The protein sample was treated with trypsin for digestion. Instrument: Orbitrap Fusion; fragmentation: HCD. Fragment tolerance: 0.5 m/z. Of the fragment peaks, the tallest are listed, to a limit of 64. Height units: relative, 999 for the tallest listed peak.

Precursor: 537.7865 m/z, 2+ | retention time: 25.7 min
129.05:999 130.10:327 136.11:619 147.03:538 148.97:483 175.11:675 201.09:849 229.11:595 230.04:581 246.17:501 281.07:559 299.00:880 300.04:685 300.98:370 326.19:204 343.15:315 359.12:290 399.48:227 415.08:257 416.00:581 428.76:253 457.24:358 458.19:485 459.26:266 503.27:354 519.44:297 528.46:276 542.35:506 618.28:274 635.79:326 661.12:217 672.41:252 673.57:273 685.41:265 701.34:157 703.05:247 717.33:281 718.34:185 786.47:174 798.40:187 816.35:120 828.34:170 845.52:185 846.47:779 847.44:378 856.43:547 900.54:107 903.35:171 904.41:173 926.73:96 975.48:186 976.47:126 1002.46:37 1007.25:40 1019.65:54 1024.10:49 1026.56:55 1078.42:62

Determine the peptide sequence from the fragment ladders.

The precursor at m/z 537.7865, charge 2+, has a neutral mass of 1073.558 Da.

Reading from the C-terminal end, the y series starts at water plus a proton (19.018):
y1 147.03: +128.01 = K/Q
y2 246.17: +99.14 = V
y(n) 503.27: +257.10 = tentatively A + W, or E + K/Q, or R + T, order unknown
y(n) 618.28: +115.01 = D
y(n) 717.33: +99.05 = V
y(n) 846.47: +129.14 = E
y(n) 975.48: +129.01 = E
Gap between the last y ion and the whole peptide (MH+): 99.09 = V

b series (read from the N-terminus; start 1.007, a proton):
b2 229.11: +228.10 = tentatively D + L/I, or E + V, or M + P, or N + N, order unknown
b4 457.24: +228.13 = tentatively D + L/I, or E + V, or M + P, or N + N, order unknown

These singly charged ions give only part of the sequence: VEEVD(257.10 Da)V(K/Q).

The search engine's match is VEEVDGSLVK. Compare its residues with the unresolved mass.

The gap of 257.10 is GSL, calculated 257.138.
Calculated mass 1073.560 Da; observed 1073.558 Da.

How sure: 99%
Peak annotations: 129.05 = y1-H2O, 201.09 = a2, 846.47 = y8, 229.11 = b2, 147.03 = y1, 246.17 = y2, 847.44 = y8 isotope, 457.24 = b4, 503.27 = y5, 359.12 = y3 or y7++, 717.33 = y7, 618.28 = y6, 975.48 = y9, 828.34 = y8-H2O, 976.47 = y9 isotope